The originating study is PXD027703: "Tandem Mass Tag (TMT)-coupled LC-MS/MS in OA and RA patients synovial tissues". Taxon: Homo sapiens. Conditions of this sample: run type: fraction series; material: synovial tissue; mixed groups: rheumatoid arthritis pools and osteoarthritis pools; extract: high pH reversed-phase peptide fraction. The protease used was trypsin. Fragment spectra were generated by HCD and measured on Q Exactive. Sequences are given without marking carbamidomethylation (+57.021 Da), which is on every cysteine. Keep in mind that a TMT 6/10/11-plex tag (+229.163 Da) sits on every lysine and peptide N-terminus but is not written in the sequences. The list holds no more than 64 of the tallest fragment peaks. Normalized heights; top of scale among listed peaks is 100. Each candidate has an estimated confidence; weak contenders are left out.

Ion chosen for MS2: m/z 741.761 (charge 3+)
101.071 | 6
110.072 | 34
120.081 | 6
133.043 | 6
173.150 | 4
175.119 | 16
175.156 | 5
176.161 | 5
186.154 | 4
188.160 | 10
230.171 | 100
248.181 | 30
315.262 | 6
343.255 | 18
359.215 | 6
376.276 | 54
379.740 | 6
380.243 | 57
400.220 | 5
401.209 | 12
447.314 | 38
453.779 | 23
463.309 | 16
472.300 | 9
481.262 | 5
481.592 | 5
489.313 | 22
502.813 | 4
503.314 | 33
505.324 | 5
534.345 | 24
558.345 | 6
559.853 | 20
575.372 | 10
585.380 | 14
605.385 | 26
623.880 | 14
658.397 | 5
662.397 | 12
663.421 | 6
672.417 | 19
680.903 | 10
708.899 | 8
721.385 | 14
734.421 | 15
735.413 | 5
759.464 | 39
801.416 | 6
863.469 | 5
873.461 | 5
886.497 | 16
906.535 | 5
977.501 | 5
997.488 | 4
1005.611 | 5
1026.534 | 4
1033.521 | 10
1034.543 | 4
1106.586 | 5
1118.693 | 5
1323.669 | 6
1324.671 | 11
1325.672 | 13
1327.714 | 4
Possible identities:
1. KGDFVLQNEEASAK (prob. 0.99)
Share of listed intensity explained: 55%
Protein: Guanylate-binding protein 4 (GBP4, Q96PP9)
Residues: 406-419
Organism: Homo sapiens
Observed mass: 2222.261 Da
Labelled peaks: 376.276 is y(1), 447.314 is y(2), 534.345 is y(3), 605.385 is y(4), 734.421 is y(5), 863.469 is y(6), 977.501 is y(7), 759.464 is b(3), 380.243 is b(3)^2, 906.535 is b(4), 453.779 is b(4)^2, 1005.611 is b(5), 503.314 is b(5)^2, 1118.693 is b(6), 559.853 is b(6)^2, 623.880 is b(7)^2, 680.903 is b(8)^2, 801.416 is b(10)-NH3^2, 101.071 is imm(Q), 120.081 is imm(F), 230.171 is tag ion